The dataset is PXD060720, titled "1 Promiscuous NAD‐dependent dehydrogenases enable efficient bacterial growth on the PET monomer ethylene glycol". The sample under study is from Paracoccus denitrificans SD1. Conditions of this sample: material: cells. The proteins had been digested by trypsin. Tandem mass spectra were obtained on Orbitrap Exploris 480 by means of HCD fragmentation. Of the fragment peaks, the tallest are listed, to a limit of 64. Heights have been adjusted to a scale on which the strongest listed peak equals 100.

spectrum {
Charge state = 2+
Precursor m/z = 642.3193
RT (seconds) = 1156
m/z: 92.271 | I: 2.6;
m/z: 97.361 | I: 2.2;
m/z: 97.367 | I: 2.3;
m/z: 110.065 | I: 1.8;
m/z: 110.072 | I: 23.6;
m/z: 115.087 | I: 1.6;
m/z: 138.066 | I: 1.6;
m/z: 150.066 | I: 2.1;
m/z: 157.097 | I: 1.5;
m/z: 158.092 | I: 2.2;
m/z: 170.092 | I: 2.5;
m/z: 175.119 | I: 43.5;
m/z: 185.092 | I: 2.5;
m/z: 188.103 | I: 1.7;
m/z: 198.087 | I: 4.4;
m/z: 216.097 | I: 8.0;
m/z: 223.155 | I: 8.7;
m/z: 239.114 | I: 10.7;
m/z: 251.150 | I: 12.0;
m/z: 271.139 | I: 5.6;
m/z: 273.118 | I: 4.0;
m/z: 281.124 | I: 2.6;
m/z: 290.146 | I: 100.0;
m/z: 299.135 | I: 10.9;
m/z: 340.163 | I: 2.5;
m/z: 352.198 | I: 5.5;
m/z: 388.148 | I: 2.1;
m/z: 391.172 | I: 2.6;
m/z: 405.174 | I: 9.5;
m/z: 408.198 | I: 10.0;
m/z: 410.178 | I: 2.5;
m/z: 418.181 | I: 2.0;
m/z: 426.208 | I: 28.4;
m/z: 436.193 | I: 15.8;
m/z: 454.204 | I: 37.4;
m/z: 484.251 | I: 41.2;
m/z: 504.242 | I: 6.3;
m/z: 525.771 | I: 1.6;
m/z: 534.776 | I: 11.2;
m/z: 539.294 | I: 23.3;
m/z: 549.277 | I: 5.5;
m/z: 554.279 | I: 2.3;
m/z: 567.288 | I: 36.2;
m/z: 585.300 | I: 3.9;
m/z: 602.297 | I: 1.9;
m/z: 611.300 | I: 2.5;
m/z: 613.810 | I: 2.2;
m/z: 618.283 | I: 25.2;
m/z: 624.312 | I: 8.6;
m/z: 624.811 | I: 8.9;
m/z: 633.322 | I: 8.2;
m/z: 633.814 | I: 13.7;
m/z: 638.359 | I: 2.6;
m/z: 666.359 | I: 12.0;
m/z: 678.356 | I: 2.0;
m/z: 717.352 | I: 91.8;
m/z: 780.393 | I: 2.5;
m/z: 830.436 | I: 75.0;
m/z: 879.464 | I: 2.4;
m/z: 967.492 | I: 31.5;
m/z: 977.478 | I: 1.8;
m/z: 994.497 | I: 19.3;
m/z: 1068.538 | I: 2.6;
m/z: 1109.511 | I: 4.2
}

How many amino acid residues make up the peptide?
It has 12 residues.

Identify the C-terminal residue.
That is arginine (R).

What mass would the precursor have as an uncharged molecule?
1282.624 Da, calculated as (m/z − 1.00728) × 2.

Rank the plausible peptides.
GGTTHIVNVDDR (confidence 0.99)

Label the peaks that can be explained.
{"175.12": "y1+", "290.15": "y2+", "405.17": "y3+", "504.24": "y4+", "618.28": "y5+", "717.35": "y6+", "830.44": "y7+", "967.49": "y8+", "484.25": "y8++", "1068.54": "y9+", "534.78": "y9++", "585.30": "y10++", "613.81": "y11++", "216.10": "b3+", "454.20": "b5+", "567.29": "b6+", "666.36": "b7+", "780.39": "b8+", "879.46": "b9+", "994.50": "b10+", "1109.51": "b11+", "158.09": "y1-NH3+", "273.12": "y2-NH3+", "388.15": "y3-NH3+", "525.77": "y9-H2O++", "198.09": "b3-H2O+", "299.14": "b4-H2O+", "436.19": "b5-H2O+", "549.28": "b6-H2O+", "977.48": "b10-NH3+", "188.10": "a3+", "426.21": "a5+", "539.29": "a6+", "638.36": "a7+", "633.32": "prec-H2O++", "633.81": "prec-NH3++", "223.16": "HI-CO internal", "239.11": "TH internal", "251.15": "HI internal", "340.16": "TTH internal", "352.20": "THI internal", "110.07": "imm H"}